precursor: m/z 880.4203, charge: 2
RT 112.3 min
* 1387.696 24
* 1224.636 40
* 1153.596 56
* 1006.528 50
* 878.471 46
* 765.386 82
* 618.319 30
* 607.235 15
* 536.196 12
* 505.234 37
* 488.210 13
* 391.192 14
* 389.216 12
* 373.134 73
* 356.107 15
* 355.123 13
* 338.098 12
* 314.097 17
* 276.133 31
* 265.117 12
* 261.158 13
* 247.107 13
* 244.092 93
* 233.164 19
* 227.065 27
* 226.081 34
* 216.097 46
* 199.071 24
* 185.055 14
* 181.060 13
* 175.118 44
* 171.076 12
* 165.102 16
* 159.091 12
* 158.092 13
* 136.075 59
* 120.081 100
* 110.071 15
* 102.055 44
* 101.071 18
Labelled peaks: imm Q = 101.071, imm E = 102.055, imm F = 120.081, imm Y = 136.075, y1-NH3 = 158.092, y1 = 175.118, a2 = 216.097, b2-H2O = 226.081, b2-NH3 = 227.065, int IF-CO = 233.164, b2 = 244.092, int IF = 261.158, int FQ = 276.133, b3-H2O = 355.123, b3-NH3 = 356.107, b3 = 373.134, int FQI = 389.216, y3 = 391.192, y4-NH3 = 488.210, y4 = 505.234, b4 = 536.196, b5 = 607.235, y5 = 618.319, y6 = 765.386, y7 = 878.471, y8 = 1006.528, y9 = 1153.596, y10 = 1224.636, y11 = 1387.696
Leading candidate: NEEYAFQIFINSER
How sure: 99%
Next best: none
Theoretical neutral mass: 1758.8213 Da | Intensity explained: 87% | Bonds covered: 11 of 13

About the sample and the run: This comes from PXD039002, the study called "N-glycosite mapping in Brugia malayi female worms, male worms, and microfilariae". The analysed material came from Brugia malayi. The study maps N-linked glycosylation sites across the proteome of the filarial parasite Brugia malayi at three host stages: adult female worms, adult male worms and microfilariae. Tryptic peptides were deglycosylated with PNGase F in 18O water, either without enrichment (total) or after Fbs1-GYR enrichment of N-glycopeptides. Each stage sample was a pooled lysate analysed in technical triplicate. The sample: material: microfilariae; time: microfilariae; treatment: PNGase F deglycosylation in 18O water; extract: total tryptic peptides (no enrichment). Cleavage enzyme: trypsin. The mass spectrometer used was Q Exactive, with HCD as the fragmentation method.